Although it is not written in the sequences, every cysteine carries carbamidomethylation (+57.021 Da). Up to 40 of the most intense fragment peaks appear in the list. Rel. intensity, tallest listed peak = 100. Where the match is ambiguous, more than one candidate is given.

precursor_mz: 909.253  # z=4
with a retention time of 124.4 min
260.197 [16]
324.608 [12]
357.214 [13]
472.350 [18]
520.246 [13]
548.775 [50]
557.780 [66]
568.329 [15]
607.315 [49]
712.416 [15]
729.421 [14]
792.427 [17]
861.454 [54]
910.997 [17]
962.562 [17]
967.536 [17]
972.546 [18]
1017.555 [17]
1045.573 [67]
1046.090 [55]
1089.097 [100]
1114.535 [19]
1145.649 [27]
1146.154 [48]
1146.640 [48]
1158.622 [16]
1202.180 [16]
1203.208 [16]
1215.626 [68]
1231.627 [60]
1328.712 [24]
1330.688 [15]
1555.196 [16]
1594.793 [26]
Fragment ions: 260.20 is y2 | 472.35 is y4 | 972.55 is y9 | 1158.62 is y10 | 1215.63 is y11 | 1328.71 is y12 | 1594.79 is y14 | 911.00 is y16++ | 967.54 is y17++ | 1045.57 is y19++ | 1089.10 is y20++ | 1145.65 is y21++ | 1202.18 is y22++ | 520.25 is b5 | 861.45 is b8 | 1231.63 is b12 | 712.42 is y7-NH3 | 1114.54 is b11-H2O | 557.78 is b11-H2O++ | 607.32 is b12-H2O++ | 792.43 is b16-H2O++ | 357.21 is internal-LDK | 1146.15 is y21++ 13C
Candidates, best first:
- YAGLDKVNPSSVILSGVLLLEHLGWNEAADLVIK, 0.90
Modified residues: none; Elemental formula: C167H269N41O49; From protein: Isocitrate dehydrogenase [NADP] (icd, P39126)

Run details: The study's record names Escherichia coli and Bacillus subtilis subsp. subtilis 6051-HGW. Digest: trypsin. Mass spectrometer Q Exactive Plus, fragmentation HCD.